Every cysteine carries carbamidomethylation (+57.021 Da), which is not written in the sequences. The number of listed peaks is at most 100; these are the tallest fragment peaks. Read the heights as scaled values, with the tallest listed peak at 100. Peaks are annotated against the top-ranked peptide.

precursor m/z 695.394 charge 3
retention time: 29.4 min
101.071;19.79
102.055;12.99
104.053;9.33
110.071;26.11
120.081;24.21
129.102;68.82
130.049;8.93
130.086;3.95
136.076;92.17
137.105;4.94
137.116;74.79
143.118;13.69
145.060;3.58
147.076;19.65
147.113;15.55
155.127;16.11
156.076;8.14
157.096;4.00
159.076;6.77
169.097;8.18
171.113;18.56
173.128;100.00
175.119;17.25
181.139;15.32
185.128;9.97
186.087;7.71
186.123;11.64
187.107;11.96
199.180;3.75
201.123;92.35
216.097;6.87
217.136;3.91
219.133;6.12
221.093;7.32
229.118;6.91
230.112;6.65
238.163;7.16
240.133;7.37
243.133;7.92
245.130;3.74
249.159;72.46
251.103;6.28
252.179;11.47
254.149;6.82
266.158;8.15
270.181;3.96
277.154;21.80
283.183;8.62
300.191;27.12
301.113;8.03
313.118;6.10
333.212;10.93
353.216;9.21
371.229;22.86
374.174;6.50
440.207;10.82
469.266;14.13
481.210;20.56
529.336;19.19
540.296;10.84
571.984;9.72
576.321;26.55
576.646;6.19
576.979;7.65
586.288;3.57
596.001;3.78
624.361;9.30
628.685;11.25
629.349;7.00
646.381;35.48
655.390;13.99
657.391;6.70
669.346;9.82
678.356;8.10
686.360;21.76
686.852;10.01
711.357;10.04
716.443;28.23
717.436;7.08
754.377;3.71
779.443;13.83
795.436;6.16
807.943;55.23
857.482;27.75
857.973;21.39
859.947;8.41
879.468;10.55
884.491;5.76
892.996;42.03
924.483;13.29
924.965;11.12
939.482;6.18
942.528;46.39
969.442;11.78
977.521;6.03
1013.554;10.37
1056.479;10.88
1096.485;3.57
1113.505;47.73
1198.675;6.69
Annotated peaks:
101.071  immonium Q
102.055  immonium E
129.102  y1-H2O
130.086  y1-NH3
147.113  y1
173.128  a2
201.123  b2
270.181  internal-VVA
300.191  b3
333.212  y3
353.216  b4-H2O
371.229  b4
529.336  y5
628.685  y20+++
657.391  y6
807.943  y17++
857.482  y18++
884.491  y19-NH3++
892.996  y19++
942.528  y20++
1013.554  y10
1198.675  y12
Ranked matches:
* TVVAVGSGSKGKGGEIQPVSVK - secure, 99%
Modifications: none | Formula: C90H158N26O30 | Matched intensity: 36% | Cleavages seen: 10 of 21 | Protein's organism: Homo sapiens | Neutral mass: 2083.160 Da | Residues the ladder does not order: T1-V2, G6-K10, G11-K12, G13-I16, P18-V19, S20-V21

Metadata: The sample was obtained from Homo sapiens. Conditions of this sample: material: cell lysate; method: SILAC, Q Exactive; silac pair: MCF-10A vs MCF-7. Ion dissociation was performed by HCD.